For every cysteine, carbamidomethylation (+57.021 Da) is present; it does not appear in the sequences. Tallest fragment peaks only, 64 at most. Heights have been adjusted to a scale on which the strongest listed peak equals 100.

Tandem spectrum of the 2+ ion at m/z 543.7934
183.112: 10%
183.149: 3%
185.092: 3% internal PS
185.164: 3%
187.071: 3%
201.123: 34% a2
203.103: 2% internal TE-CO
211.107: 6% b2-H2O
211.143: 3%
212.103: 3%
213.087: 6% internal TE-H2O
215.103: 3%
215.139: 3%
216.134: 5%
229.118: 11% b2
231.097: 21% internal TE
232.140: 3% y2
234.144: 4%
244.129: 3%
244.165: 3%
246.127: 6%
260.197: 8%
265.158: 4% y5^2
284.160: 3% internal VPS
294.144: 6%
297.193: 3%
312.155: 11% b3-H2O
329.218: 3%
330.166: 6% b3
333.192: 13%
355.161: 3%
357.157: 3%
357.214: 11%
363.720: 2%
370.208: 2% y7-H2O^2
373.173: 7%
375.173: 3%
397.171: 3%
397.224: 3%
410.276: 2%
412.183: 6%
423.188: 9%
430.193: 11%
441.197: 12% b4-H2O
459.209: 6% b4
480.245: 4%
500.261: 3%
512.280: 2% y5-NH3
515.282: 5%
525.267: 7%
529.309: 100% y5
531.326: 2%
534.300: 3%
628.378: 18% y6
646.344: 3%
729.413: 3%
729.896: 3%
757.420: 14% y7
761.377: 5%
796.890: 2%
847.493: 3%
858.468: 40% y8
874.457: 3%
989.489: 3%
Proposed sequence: EVTEVPSLGR (confidence 99%)
Modified residues: none
Chemical formula: C46H79N13O17
Calculated mass: 1085.5717 Da
Mass error: +0.5 ppm
Bond coverage: 5 of 9
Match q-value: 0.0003
Protein: Phosphatidylethanolamine N-methyltransferase (CTHT_0033810, G0S5W0)
Neutral mass: 1085.572 Da
Residues whose order the peaks leave open: E1-V2, P6-L8, G9-R10
Looks chimeric with: VDLDDGVTVR (2+), giving b2 215.103, y5 531.326, y7 761.377, y8 874.457, y9 989.489

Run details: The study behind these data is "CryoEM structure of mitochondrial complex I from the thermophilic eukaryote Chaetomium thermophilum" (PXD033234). Sample organism: Thermochaetoides thermophila. Sample conditions: material: purified mitochondrial complex I. Protein digestion was performed with trypsin. Fragmentation by HCD; spectra measured on Orbitrap Fusion Lumos.